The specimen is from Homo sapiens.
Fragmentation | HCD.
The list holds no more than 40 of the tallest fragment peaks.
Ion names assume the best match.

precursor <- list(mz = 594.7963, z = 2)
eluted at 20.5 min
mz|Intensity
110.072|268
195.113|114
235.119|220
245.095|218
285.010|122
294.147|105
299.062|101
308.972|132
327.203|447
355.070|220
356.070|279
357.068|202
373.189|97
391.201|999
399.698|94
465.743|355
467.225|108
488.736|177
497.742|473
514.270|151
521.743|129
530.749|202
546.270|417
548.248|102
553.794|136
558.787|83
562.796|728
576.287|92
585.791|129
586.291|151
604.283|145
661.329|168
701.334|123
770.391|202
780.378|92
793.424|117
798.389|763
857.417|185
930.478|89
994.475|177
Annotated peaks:
  110.072 immonium H
  195.113 b2
  235.119 PH internal
  245.095 PM[Oxidation] internal
  294.147 y2
  327.203 y3-CH4SO
  373.189 y3-H2O
  391.201 y3
  399.698 b7++
  465.743 y8-CH4SO++
  467.225 HSEL internal
  488.736 y8-H2O++
  497.742 y8++
  514.270 y9-CH4SO++
  521.743 b9++
  546.270 y9++
  548.248 b5
  562.796 p-CH4SO++
  585.791 p-H2O++
  586.291 p-H2O++ 13C
  661.329 b6
  701.334 PHSELH internal
  770.391 y6
  780.378 b7-H2O
  793.424 y7-CH4SO
  798.389 b7
  857.417 y7
  930.478 y8-CH4SO
  994.475 y8
Proposed sequence: PPHSELHPM[Oxidation]K 0.99
Mods: oxidation on M9; Formula: C52H81N15O15S; Backbone bonds with an ion: 9 of 9; Organism: Homo sapiens; Precursor neutral mass: 1187.578 Da